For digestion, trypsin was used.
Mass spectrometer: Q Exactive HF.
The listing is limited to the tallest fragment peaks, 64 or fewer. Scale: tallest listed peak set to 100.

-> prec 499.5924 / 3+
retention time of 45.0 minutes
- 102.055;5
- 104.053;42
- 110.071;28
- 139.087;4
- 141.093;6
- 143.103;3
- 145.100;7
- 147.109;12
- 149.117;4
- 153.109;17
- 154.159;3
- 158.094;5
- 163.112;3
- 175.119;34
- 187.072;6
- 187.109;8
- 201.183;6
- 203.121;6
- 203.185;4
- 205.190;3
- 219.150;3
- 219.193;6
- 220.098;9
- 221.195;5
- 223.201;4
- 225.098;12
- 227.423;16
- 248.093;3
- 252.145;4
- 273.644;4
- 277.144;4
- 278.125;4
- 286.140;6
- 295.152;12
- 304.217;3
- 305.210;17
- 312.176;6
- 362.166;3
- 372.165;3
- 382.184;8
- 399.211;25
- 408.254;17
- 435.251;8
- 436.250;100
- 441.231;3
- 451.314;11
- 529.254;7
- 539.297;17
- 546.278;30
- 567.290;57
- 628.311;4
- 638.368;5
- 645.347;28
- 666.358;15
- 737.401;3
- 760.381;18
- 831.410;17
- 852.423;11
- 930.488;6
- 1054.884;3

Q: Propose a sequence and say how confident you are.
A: (+304.21)-MMVADVFSHR (prob. 99%)

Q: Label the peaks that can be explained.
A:
104.053  imm(M)
110.071  imm(H)
158.094  y1-NH3
175.119  y1
187.072  internal-AD
225.098  internal-SH
273.644  y4++
286.140  internal-VAD
295.152  y2-NH3
312.176  y2
372.165  internal-FSH
382.184  y3-NH3
399.211  y3
408.254  a1
436.250  b1
529.254  y4-NH3
539.297  a2
546.278  y4
567.290  b2
628.311  y5-NH3
638.368  a3
645.347  y5
666.358  b3
737.401  b4
760.381  y6
831.410  y7
852.423  b5
930.488  y8

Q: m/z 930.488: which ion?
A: That peak, m/z 930.488, is y8: the last 8 residues (VADVFSHR), charge 1+.

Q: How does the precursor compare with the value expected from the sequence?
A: The error is -1.9 ppm relative to the theoretical m/z of 499.5934.

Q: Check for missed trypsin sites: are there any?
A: Count: 0.